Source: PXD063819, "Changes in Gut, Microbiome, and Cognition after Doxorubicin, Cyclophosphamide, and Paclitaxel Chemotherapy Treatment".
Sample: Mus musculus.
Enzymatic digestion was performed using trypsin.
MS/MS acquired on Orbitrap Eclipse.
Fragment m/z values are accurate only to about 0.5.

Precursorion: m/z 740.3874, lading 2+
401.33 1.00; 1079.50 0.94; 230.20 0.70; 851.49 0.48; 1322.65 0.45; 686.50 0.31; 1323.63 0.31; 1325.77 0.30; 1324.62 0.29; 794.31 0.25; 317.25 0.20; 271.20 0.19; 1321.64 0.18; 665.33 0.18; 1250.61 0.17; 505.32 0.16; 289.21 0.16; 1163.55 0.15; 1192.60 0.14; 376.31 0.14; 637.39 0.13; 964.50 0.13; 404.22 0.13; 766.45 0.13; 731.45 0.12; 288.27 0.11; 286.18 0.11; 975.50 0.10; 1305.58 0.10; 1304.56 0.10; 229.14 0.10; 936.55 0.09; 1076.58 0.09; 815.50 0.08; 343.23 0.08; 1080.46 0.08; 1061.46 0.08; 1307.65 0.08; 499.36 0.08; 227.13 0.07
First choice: [+229.1629]-SSTC[+57.0215]EGLDLLR
Match confidence: almost certain, 99%
Modified residues: a TMT 6/10/11-plex tag on the N-terminus and carbamidomethylation on C4
Protein: Guanylyl cyclase C (Gucy2c, Q3UWA6)
Fragment ions:
271.20  y2-NH3
288.27  y2
289.21  a1
317.25  b1
376.31  a2
401.33  y3
404.22  b2
499.36  y4-NH3
505.32  b3
637.39  a4
665.33  b4
686.50  y6
731.45  prec-H2O++
794.31  b5
815.50  y7
851.49  b6
936.55  a7
964.50  b7
975.50  y8
1061.46  b8-H2O
1076.58  y9
1079.50  b8
1080.46  b8 M+1
1163.55  y10
1192.60  b9
1305.58  b10